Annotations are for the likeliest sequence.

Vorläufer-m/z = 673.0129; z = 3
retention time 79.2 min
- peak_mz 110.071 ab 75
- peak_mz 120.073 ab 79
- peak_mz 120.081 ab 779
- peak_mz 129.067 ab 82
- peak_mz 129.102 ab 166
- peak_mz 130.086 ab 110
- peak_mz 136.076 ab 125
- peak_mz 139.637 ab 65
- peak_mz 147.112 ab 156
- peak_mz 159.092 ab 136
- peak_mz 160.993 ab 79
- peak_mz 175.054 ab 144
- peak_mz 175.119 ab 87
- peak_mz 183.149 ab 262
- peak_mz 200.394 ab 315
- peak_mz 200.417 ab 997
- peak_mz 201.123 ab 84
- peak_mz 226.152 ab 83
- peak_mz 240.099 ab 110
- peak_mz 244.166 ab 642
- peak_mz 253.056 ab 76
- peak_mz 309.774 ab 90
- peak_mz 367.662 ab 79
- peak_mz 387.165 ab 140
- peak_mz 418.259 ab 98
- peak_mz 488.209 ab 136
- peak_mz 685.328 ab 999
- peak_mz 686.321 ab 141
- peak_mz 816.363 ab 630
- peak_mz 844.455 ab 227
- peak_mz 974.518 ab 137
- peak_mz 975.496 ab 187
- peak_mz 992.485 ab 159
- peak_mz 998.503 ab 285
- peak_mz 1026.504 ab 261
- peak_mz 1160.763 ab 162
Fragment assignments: 147.112 -> y1+ | 244.166 -> y2+ | 844.455 -> y7+ | 685.328 -> b6+ | 816.363 -> b7+ | 1026.504 -> b9+ | 129.102 -> y1-H2O+ | 130.086 -> y1-NH3+ | 998.503 -> a9+ | 387.165 -> internal-WEA | 120.081 -> F immonium | 159.092 -> W immonium
Putative peptide: TSQRPDMPLFTWEAIPK (good)
Modified residues: none
Formula: C92H141N23O26S
Calculated monoisotopic mass: 2016.0139 Da
Precursor error: +1.5 ppm
Share of listed intensity explained: 54%
Cleavages seen: 6 of 16
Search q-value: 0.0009
Protein match: Neuroglian isoform X1 (411829, A0A7M7MKH7)
Protein positions: 1010-1026
Measured neutral mass: 2016.017 Da

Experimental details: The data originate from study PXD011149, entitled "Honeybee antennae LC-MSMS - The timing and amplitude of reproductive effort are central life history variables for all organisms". In terms of species, the sample is from Apis mellifera. Digest: trypsin. Mass spectrometer used: Q Exactive.